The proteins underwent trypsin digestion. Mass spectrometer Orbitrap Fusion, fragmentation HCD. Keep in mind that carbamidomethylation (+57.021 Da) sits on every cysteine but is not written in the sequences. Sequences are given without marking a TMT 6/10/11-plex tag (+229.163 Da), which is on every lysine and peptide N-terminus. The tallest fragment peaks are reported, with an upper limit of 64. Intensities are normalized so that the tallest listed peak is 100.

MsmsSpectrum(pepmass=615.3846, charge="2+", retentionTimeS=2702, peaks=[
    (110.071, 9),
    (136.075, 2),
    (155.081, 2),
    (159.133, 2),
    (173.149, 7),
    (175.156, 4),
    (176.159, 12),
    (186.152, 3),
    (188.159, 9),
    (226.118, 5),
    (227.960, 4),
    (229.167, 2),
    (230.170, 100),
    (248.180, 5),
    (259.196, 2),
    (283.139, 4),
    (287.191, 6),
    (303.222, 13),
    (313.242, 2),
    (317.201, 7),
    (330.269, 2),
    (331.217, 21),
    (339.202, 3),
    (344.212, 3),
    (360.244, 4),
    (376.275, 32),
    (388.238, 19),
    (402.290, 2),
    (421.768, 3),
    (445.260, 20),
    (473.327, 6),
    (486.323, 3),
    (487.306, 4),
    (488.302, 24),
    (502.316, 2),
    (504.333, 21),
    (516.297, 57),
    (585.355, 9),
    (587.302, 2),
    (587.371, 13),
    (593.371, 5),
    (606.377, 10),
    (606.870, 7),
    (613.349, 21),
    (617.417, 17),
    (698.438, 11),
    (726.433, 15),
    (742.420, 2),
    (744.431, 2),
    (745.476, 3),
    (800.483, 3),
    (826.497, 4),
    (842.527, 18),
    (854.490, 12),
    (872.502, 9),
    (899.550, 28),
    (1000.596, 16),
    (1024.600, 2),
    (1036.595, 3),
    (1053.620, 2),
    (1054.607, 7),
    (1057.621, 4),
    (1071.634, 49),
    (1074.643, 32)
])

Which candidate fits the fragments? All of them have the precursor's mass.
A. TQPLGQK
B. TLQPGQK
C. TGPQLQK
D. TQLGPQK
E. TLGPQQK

It's C: TGPQLQK.

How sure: 0.99
Labelled peaks:
* 230.170 = tag ion
* 283.139 = GPQ internal
* 303.222 = a_1
* 331.217 = b_1
* 339.202 = PQL internal
* 360.244 = a_2
* 376.275 = y_1
* 388.238 = b_2
* 421.768 = y_5++
* 486.323 = y_2-H2O
* 487.306 = y_2-NH3
* 504.333 = y_2
* 585.355 = a_4
* 606.377 = parent-H2O++
* 606.870 = parent-NH3++
* 613.349 = b_4
* 617.417 = y_3
* 698.438 = a_5
* 726.433 = b_5
* 745.476 = y_4
* 826.497 = a_6
* 842.527 = y_5
* 854.490 = b_6
* 899.550 = y_6